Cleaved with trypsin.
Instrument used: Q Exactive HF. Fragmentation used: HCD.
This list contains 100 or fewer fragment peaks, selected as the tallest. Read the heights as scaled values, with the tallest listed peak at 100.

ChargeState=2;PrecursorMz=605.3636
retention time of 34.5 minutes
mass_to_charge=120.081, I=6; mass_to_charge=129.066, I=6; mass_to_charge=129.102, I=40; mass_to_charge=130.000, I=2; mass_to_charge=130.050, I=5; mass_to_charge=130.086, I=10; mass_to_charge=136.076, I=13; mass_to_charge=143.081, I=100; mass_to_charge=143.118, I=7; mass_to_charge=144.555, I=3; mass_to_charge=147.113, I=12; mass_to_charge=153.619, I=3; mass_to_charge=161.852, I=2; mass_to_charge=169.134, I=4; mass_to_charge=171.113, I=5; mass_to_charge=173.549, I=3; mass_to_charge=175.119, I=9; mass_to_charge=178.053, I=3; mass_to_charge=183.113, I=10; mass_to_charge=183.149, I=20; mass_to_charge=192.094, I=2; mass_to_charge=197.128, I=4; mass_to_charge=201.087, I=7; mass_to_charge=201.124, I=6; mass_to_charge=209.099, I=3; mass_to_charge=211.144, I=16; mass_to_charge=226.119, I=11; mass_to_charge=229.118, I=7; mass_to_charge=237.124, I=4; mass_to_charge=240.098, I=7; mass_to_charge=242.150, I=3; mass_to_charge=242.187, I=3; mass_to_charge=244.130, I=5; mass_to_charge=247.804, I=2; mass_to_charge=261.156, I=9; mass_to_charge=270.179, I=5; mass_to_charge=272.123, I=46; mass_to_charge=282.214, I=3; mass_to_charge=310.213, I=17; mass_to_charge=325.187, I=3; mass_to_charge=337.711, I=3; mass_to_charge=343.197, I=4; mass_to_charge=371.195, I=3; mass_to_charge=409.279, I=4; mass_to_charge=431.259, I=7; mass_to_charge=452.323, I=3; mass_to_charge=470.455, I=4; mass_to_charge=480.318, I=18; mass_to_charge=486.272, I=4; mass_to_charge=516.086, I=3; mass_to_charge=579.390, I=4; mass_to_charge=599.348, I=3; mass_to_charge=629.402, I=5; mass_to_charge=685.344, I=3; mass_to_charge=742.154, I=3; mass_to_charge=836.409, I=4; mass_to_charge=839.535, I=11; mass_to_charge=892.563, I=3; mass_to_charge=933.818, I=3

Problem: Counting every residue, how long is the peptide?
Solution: 12 residues.

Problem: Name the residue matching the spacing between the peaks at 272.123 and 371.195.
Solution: For a gap of 99.072, the match is valine (V), with residue mass 99.068.

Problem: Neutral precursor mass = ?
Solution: 1208.713 Da, which is the difference m/z − 1.00728 multiplied by 2.

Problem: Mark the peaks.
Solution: {"b2": 143.081, "b3": 272.123, "y1-H2O": 129.102, "internal-PI-CO": 183.149, "internal-PIVVA": 480.318, "internal-VPI": 310.213, "internal-PI": 211.144, "y1": 147.113, "y8": 839.535, "y1-NH3": 130.086, "y2": 261.156, "internal-VA-CO": 143.118, "internal-AE": 201.087, "internal-EV": 229.118, "y4": 431.259, "internal-EV-CO": 201.124, "internal-VA": 171.113, "y6": 629.402, "a3": 244.130, "internal-VVA": 270.179, "internal-VPIV": 409.279, "y3-NH3": 343.197, "internal-VP": 197.128, "internal-VP-CO": 169.134, "internal-PIVVAV": 579.390, "b4": 371.195}

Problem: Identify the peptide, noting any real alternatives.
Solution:
- AAEVPIVVAVNK, confident

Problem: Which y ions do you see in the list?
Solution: y1, y2, y4, y6 and y8.